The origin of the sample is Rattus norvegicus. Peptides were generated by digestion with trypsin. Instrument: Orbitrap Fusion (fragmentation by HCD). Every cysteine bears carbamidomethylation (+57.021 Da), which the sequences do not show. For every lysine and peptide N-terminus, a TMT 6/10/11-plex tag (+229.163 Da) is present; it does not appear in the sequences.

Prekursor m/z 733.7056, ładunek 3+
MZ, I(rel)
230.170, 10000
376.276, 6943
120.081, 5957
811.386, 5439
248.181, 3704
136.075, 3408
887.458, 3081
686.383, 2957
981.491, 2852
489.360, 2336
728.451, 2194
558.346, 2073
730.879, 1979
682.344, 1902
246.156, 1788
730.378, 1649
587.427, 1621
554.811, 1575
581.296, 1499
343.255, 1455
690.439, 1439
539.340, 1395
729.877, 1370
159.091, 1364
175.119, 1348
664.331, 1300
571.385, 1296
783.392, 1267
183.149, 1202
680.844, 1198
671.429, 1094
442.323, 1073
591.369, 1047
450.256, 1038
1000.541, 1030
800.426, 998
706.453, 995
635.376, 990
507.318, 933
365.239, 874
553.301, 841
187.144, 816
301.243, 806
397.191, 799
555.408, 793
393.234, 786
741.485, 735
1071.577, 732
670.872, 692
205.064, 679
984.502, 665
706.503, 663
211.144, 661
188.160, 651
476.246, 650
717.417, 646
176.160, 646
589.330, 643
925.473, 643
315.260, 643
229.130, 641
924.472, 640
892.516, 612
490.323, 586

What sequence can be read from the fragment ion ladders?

The uncharged mass of the precursor at m/z 733.7056 (3+) is 2198.095 Da.

y series, C-terminal end first, starting from the mass of water plus a proton (19.018):
y1 175.119: +156.101 = R
y2 246.156: +71.037 = A
y4 476.246: +230.090 = a gap that could be E + T, or M + V
y5 589.330: +113.084 = L/I
y6 686.383: +97.053 = P
y7 800.426: +114.043 = N
y8 887.458: +87.032 = S
y9 1000.541: +113.083 = L/I
y10 1071.577: +71.036 = A
From the last y ion to the whole peptide (MH+): 1127.53 = an unassigned stretch

For the b series, read from the N-terminus and start from a proton (1.007):
b1 393.234: +392.227 = Y with the terminal +229.16
b2 450.256: +57.022 = G
b3 581.296: +131.040 = M
b4 682.344: +101.048 = T
b5 811.386: +129.042 = E
b6 924.472: +113.086 = L/I
b7 981.491: +57.019 = G

Given the precursor mass, the b ion at 981.491 and the y ion at 1071.577 break bonds that are 147.04 apart: M(+15.99)

Putting the steps together: YGMTELGM(ox)ALSNPL[gap 230.090]AR. This is not a full sequence. Each L may be isoleucine.

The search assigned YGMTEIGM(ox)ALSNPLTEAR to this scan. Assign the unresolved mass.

TE accounts for the 230.090 gap (calc. 230.090).
Peptide mass: 2198.091 Da (calculated).

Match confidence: almost certain, 99%
Assigned peaks:
m/z 175.12: y1 +R
m/z 246.16: y2 +A
m/z 476.25: y4 +TE
m/z 589.33: y5 +L
m/z 686.38: y6 +P
m/z 800.43: y7 +N
m/z 887.46: y8 +S
m/z 1000.54: y9 +L
m/z 1071.58: y10 +A
m/z 393.23: b1 +Y
m/z 450.26: b2 +G
m/z 581.30: b3 +M
m/z 682.34: b4 +T
m/z 811.39: b5 +E
m/z 924.47: b6 +I
m/z 981.49: b7 +G
m/z 229.13: y2-NH3
m/z 783.39: y7-NH3
m/z 664.33: b4-H2O
m/z 365.24: a1
m/z 553.30: a3
m/z 136.08: Y immonium
m/z 230.17: tag ion
m/z 925.47: b6 iso1